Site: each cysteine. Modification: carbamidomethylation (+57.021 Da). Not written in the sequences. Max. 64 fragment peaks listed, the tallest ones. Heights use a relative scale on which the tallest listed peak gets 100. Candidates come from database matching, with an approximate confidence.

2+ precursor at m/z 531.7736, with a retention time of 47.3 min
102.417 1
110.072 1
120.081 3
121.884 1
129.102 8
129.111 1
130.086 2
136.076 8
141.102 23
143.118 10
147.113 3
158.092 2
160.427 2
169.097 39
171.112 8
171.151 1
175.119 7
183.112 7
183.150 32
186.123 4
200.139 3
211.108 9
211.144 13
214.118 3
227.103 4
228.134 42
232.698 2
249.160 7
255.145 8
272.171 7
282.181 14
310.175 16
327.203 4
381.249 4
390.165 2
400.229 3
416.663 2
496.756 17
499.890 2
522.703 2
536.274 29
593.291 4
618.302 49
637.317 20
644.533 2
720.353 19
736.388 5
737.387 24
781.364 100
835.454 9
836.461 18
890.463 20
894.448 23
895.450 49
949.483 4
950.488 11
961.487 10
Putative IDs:
  APIYSMQPR (confident)
Mods: none
Chemical formula: C47H75N13O13S
Precursor mass error: -0.1 ppm
Protein match: AT18965p (bs30h03.y1, Q9VCJ6)
Protein positions: 172-180
Neutral mass: 1061.533 Da
Residues the ladder does not order: A1-P2, S5-M6
What each peak is: imm. Y at 136.076; a2 at 141.102; y1-NH3 at 158.092; b2 at 169.097; y1 at 175.119; y2-NH3 at 255.145; y2 at 272.171; b3 at 282.181; y3 at 400.229; y5 at 618.302; y6 at 781.364; y7 at 894.448
Another precursor seems to contribute: INVVTPEYK/2 at m/z 531.80, with y1 at 147.113; b2 at 228.134; y2 at 310.175; b3 at 327.203; y4 at 536.274; y5 at 637.317; y6 at 736.388; y7 at 835.454

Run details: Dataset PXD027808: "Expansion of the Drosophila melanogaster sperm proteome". The sample is from Drosophila melanogaster. The sample: strain: w1118; material: sperm from seminal vesicles; time: 7 days old; medium: cornmeal medium. For digestion, trypsin was used. Instrument for these spectra: Q Exactive.